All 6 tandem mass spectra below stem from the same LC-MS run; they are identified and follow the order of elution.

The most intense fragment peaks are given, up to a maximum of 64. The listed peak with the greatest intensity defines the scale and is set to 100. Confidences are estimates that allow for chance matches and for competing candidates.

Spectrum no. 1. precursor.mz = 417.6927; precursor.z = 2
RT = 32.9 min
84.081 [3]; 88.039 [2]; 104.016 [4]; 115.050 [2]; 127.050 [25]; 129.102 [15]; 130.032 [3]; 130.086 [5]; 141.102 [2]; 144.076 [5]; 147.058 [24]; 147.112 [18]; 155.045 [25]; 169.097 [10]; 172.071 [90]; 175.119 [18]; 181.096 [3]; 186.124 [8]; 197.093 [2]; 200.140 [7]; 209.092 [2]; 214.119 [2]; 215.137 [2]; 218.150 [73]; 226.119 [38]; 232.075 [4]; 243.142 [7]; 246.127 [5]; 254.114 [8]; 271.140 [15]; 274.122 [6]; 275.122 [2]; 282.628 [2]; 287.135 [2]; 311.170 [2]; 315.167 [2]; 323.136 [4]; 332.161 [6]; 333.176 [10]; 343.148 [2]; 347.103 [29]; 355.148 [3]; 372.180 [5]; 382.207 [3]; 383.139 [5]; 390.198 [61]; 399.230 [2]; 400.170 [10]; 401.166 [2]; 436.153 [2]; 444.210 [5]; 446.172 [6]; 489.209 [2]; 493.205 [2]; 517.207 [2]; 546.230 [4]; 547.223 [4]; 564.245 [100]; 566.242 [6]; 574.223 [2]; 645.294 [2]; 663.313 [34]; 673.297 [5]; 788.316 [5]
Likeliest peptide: GNVC[+71.0371]GDAK
Certainty: highly likely
Fragment annotation:
mz,ion
84.081,immonium K-NH3
88.039,immonium D
129.102,y1-H2O
130.086,y1-NH3
144.076,a2
147.112,y1
155.045,b2-NH3
172.071,b2
186.124,NV-CO internal
200.140,y2-H2O
214.119,NV internal
218.150,y2
232.075,C[+71.0371]G internal
243.142,a3
246.127,VC[+71.0371]-CO internal
254.114,b3-NH3
271.140,b3
274.122,VC[+71.0371] internal
282.628,y5 2+
315.167,y3-H2O
332.161,y6 2+
333.176,y3
347.103,C[+71.0371]GD internal
390.198,y4
446.172,VC[+71.0371]GD internal
546.230,y5-H2O
547.223,y5-NH3
564.245,y5
663.313,y6

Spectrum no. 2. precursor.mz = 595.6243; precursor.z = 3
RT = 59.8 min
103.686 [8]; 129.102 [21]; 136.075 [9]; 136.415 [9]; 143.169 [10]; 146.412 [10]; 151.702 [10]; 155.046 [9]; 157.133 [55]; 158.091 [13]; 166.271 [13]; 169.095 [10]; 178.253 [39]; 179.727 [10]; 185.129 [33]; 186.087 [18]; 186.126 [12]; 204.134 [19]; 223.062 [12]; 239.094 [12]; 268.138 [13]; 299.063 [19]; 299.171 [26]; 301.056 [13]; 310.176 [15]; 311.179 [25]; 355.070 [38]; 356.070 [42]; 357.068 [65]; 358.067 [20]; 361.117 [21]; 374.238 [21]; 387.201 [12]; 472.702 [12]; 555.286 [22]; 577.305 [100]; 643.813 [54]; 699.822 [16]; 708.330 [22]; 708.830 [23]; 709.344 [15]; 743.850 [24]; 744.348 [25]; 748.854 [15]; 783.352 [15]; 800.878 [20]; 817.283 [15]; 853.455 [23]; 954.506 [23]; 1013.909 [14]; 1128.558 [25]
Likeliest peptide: ALNAEGTC[+71.0371]TGEHGVGIGK
Certainty: highly likely
Fragment annotation:
mz,ion
129.102,y1-H2O
157.133,a2
185.129,b2
186.126,y2-H2O
204.134,y2
299.171,b3
374.238,y4
643.813,y13 2+
699.822,y14-NH3 2+
708.330,y14 2+
708.830,y14 2+ M+1
743.850,y15 2+
744.348,y15 2+ M+1
800.878,y16 2+
853.455,y9
954.506,y10
1128.558,y11

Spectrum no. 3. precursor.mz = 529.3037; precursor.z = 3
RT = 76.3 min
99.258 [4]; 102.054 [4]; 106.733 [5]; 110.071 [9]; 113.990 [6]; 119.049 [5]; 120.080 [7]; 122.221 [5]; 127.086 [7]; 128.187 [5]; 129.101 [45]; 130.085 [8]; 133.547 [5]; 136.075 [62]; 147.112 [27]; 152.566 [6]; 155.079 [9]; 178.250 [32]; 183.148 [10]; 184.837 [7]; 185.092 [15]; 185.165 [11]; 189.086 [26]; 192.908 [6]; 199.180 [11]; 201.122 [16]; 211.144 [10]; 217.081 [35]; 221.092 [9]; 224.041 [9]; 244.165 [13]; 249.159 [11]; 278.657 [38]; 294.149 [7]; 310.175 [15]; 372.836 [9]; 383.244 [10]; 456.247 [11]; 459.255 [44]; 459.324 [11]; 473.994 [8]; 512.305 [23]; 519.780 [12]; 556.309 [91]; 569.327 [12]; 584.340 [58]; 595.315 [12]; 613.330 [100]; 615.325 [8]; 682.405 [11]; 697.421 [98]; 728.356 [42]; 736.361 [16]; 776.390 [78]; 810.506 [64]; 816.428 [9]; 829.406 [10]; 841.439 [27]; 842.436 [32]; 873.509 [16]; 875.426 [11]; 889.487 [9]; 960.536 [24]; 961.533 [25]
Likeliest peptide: KPTSGILLYGPPGTGK
Certainty: highly likely
Mods: none
Intensity explained: 58%
Bonds covered: 7 of 15
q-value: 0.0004
Fragment annotation:
mz,ion
129.101,y1-H2O
130.085,y1-NH3
136.075,immonium Y
147.112,y1
189.086,TS internal
221.092,YG internal
278.657,y6 2+
310.175,b3-NH3
456.247,PTSGI internal
459.255,y5
556.309,y6
569.327,PTSGIL internal
584.340,b6
595.315,y7-H2O
613.330,y7
697.421,b7
776.390,y8
810.506,b8

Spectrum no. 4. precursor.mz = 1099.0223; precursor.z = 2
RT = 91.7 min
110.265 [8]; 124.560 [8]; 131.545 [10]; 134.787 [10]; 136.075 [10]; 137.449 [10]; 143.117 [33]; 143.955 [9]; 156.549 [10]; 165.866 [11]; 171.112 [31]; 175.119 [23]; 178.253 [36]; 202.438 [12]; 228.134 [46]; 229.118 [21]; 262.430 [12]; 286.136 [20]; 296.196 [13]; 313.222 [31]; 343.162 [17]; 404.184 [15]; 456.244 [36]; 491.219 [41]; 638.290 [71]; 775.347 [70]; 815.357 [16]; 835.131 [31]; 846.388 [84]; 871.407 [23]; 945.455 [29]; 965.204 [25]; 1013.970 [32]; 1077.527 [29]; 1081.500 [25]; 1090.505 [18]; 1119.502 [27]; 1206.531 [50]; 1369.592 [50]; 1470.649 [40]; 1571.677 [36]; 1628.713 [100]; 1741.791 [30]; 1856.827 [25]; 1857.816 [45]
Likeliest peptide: AVGIDLGTTYSC[+71.0371]VAHFSNDR
Certainty: highly likely
Fragment annotation:
mz,ion
136.075,immonium Y
143.117,a2
171.112,b2
175.119,y1
228.134,b3
229.118,ID internal
404.184,y3
456.244,b5
491.219,y4
638.290,y5
775.347,y6
846.388,y7
871.407,y15 2+
945.455,y8
1013.970,y18 2+
1090.505,precursor-NH3 2+
1119.502,y9
1206.531,y10
1369.592,y11
1470.649,y12
1571.677,y13
1628.713,y14
1741.791,y15
1856.827,y16
1857.816,y16 M+1

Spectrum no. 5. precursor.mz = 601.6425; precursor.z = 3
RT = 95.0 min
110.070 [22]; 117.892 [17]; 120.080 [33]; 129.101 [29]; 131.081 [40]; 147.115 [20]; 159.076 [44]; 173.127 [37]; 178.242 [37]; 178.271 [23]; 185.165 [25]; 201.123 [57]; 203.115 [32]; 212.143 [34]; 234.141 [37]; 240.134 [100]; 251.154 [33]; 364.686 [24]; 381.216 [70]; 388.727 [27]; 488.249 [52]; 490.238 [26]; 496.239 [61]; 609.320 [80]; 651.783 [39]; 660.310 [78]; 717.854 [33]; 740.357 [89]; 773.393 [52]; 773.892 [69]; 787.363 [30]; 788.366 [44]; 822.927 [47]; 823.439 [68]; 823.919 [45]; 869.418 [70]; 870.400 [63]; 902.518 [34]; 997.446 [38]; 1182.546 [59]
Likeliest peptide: GTVLLHNAQEMLDFSK
Certainty: almost certain
Mods: none
Intensity explained: 66%
Bonds covered: 12 of 15
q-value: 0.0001
Fragment annotation:
mz,ion
110.070,immonium H
120.080,immonium F
129.101,y1-H2O
131.081,a2
147.115,y1
159.076,b2
173.127,TV-CO internal
201.123,TV internal
234.141,y2
240.134,b3-H2O
381.216,y3
490.238,y8-H2O 2+
496.239,y4
609.320,y5
651.783,y11-NH3 2+
660.310,y11 2+
740.357,y6
773.393,y13 2+
773.892,y13 2+ M+1
822.927,y14 2+
869.418,y7
997.446,y8
1182.546,y10

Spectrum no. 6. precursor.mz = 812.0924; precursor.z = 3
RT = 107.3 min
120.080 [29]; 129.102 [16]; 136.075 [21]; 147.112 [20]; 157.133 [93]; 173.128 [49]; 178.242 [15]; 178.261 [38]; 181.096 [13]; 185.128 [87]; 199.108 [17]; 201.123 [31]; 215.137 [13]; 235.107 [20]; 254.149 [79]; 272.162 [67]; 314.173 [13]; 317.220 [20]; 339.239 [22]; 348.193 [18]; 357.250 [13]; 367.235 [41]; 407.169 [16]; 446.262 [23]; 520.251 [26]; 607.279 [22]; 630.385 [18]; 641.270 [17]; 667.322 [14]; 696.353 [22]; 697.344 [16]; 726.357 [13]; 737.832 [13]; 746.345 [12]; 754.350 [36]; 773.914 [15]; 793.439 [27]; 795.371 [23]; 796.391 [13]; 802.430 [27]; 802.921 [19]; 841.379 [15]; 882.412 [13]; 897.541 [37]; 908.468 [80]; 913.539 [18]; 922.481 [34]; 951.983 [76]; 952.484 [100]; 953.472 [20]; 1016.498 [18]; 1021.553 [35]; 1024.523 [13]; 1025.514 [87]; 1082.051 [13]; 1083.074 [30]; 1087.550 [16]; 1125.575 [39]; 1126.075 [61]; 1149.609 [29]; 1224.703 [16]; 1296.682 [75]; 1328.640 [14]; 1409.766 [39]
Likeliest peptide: ALSIFSPDGHIFQVEYALEAVK
Certainty: almost certain
Mods: none
Intensity explained: 73%
Bonds covered: 16 of 21
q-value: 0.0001
Fragment annotation:
mz,ion
120.080,immonium F
129.102,y1-H2O
136.075,immonium Y
147.112,y1
157.133,a2
173.128,LS-CO internal
185.128,b2
201.123,LS internal
235.107,FS internal
254.149,b3-H2O
272.162,b3
314.173,ALE internal
317.220,y3
348.193,SIF internal
367.235,b4-H2O
407.169,PDGH internal
446.262,y4
520.251,PDGHI internal
630.385,y6
667.322,PDGHIF internal
773.914,y13 2+
793.439,y7
802.430,y14 2+
908.468,y16 2+
922.481,y8
951.983,y17 2+
952.484,y17 2+ M+1
1016.498,y18-H2O 2+
1021.553,y9
1025.514,b10
1082.051,y19 2+
1125.575,y20 2+
1126.075,y20 2+ M+1
1149.609,y10
1296.682,y11
1409.766,y12

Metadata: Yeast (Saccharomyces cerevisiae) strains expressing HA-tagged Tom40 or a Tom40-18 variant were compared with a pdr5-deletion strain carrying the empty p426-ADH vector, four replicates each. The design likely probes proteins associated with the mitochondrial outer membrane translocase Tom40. Digestion was done with trypsin. Fragmentation mode: HCD.